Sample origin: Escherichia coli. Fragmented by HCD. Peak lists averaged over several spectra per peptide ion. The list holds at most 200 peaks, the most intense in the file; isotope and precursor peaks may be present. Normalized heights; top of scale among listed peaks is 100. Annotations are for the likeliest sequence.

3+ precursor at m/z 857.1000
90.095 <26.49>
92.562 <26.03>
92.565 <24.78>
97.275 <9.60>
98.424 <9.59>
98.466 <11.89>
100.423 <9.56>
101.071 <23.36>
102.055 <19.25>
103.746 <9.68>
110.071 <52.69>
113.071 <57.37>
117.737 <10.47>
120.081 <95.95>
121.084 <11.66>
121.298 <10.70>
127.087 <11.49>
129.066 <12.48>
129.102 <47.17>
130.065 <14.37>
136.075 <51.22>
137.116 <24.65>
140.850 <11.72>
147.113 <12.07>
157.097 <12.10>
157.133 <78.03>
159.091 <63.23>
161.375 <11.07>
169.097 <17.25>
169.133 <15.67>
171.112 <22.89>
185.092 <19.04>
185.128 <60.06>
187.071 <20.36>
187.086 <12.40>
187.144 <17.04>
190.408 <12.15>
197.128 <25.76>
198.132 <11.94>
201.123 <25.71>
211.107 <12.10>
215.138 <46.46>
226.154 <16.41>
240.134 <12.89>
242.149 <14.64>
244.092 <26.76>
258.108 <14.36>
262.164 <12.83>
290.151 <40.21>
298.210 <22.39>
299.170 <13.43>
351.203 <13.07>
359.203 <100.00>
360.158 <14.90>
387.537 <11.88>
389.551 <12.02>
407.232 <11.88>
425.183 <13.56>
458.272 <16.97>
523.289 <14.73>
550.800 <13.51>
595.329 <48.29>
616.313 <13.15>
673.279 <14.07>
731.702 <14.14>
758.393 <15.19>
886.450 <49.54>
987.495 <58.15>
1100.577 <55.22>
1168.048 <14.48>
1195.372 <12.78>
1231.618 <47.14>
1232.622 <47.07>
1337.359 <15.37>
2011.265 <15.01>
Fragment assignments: 102.06: imm. E | 110.07: imm. H | 136.08: imm. Y | 159.09: imm. W | 299.17: ALN internal | 359.20: y3 | 458.27: y4 | 550.80: y10^2 | 595.33: y5 | 616.31: y11^2 | 758.39: y6 | 886.45: y8 | 987.50: y9 | 1100.58: y10 | 1231.62: y11 | 1232.62: y11 13C
Candidate: TR(+10)ALNEEGISAWMLTGAYHVPSR [90%]
Modified residues: a heavy SILAC label on R2; Elemental formula: C106[13C]6H175N29[15N]4O34S; Explained intensity: 35%; Order not fixed by the main ion series: T1-W12, G16-A17, P21-R23